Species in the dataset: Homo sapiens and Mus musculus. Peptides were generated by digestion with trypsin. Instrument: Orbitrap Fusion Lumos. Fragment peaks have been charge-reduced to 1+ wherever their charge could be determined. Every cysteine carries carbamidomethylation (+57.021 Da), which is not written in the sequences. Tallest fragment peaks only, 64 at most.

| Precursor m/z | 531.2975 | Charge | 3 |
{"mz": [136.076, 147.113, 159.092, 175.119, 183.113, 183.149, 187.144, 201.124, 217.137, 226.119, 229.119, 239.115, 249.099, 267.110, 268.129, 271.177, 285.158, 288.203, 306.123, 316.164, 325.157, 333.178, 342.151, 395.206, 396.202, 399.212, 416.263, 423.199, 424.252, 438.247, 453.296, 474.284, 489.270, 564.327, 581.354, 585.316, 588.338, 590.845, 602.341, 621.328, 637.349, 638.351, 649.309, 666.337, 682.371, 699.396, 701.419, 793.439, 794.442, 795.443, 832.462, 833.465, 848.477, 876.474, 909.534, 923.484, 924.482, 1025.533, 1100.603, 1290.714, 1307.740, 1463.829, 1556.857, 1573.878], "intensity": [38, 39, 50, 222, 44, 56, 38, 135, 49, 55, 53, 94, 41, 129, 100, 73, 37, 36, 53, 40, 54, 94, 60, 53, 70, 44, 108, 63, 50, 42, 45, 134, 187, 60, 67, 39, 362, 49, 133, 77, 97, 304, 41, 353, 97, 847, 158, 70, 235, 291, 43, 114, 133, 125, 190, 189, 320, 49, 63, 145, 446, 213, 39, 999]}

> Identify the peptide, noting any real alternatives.
QK(fo)QNRPIPQWIR (confidence 0.85) or (fo)-QKQNRPIPQWIR (confidence 0.05)
The site of the modification is ambiguous.

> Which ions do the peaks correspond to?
{"159.092": "imm(W)", "175.119": "y1+", "226.119": "int. PQ", "268.129": "b2-NH3+", "271.177": "y2-NH3+", "285.158": "b2+", "288.203": "y2+", "333.178": "b5-H2O++", "395.206": "b3-H2O+", "399.212": "int. QNR", "438.247": "b7-H2O++", "474.284": "y3+", "585.316": "y4-NH3+", "602.341": "y4+", "666.337": "b5-NH3+", "682.371": "y5-NH3+", "699.396": "y5+", "876.474": "b7-NH3+", "909.534": "y7+", "1100.603": "b9-H2O+", "1290.714": "y10-NH3+", "1307.740": "y10+", "1463.829": "y11+"}

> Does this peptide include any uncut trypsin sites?
Missed sites: 0.

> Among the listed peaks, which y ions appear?
y1, y2, y3, y4, y5, y7, y10 and y11.

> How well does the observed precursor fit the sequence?
Taking 531.2987 as the calculated m/z, the error equals -2.3 ppm.